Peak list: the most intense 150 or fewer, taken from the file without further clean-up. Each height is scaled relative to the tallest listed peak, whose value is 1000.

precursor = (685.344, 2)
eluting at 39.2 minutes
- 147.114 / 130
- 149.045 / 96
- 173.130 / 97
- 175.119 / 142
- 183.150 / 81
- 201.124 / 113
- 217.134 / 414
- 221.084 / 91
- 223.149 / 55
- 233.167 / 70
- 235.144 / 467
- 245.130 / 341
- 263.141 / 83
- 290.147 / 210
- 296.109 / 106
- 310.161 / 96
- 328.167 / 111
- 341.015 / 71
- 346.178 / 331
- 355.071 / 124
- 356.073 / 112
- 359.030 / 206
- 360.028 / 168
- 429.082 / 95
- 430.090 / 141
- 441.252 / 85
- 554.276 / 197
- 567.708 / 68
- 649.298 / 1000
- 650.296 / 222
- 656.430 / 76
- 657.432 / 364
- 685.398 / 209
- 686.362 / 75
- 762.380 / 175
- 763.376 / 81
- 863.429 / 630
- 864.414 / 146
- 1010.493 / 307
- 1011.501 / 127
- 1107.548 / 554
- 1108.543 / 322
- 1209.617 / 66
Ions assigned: 175.119 -> y1+; 290.147 -> y2+; 649.298 -> y5+; 762.380 -> y6+; 863.429 -> y7+; 1010.493 -> y8+; 1107.548 -> y9+; 554.276 -> y9++; 263.141 -> b2+; 245.130 -> b2-H2O+; 235.144 -> a2+; 328.167 -> internal PFT-H2O; 346.178 -> internal PFT; 650.296 -> y5+ isotope; 1011.501 -> y8+ isotope; 1108.543 -> y9+ isotope
ID: YVPFTLPFDDR
Certainty: 0.99
Could also be: none in contention
Modifications: none
Formula: C66H92N14O18
Calculated mass: 1368.6714 Da
Intensity explained: 60%
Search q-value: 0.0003
Measured neutral mass: 1368.673 Da

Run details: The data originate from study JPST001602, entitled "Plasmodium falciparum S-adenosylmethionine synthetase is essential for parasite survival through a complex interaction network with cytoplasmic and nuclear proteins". Experimental condition: organism: Plasmodium falciparum; strain: NF54; extract: streptavidin pull-down of biotinylated proteins; method: nanoLC-MS/MS Orbitrap Exploris 480 DDA positive mode. The proteins were cleaved with trypsin. Peptide fragmentation: HCD.